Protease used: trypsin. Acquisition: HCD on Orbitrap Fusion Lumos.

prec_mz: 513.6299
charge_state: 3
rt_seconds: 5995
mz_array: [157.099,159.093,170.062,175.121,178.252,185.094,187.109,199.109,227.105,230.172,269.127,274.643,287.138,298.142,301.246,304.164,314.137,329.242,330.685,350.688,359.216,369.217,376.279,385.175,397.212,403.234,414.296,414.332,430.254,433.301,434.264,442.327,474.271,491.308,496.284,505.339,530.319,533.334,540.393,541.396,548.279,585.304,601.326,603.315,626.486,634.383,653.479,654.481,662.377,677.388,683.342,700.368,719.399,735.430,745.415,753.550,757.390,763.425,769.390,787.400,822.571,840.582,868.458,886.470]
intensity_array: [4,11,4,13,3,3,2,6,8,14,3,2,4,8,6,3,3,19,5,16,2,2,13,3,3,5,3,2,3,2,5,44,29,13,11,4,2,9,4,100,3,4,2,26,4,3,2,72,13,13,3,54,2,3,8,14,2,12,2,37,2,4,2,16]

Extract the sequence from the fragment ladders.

Precursor neutral mass is 1537.868 Da (m/z 513.6299, charge state 3+).

y series read C-terminus first; origin at water plus a proton (19.018):
y1 376.279: +357.261 = K(+229.16)
y2 491.308: +115.029 = D
y3 677.388: +186.080 = W
Difference between MH+ and the last y ion: 861.49 = unidentified residues

The b series goes from the N-terminus, and its starting value is a proton (1.007):
b2 434.264: +433.257 = a gap (could be F + G, after taking off the terminal +229.16, in either order)
b3 533.334: +99.070 = V
b4 662.377: +129.043 = E
b5 763.425: +101.048 = T

Joining the ladders at b 763.425 and y 677.388: 99.07 = V

What the steps support is <433.257>VETVWDK(+229.16); they leave the rest open.

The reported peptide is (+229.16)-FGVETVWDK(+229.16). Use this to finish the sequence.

433.257 Da is (+229.16)-FG, whose residues add up to 433.253.
Calculated mass 1537.855 Da; observed 1537.868 Da.

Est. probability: 0.99
Annotated peaks: y1 = 376.28; y2 = 491.31; y3 = 677.39; b2 = 434.26; b3 = 533.33; b4 = 662.38; b5 = 763.43; y3-NH3^2+ = 330.69; y5-H2O^2+ = 430.25; b5-H2O = 745.42; a3 = 505.34; a4 = 634.38; a5 = 735.43; imm(W) = 159.09; cleaved tag = 230.17
Likely interfering peptide: (+229.16)-VLVIVSPEAVER, charge 3, m/z 513.99; its peaks: y1 = 175.12; y2 = 304.16; y3 = 403.23; b2 = 442.33; y4 = 474.27; b3 = 541.40; y5 = 603.32; b4 = 654.48; y6 = 700.37; b5 = 753.55; y7 = 787.40; b6 = 840.58; y8 = 886.47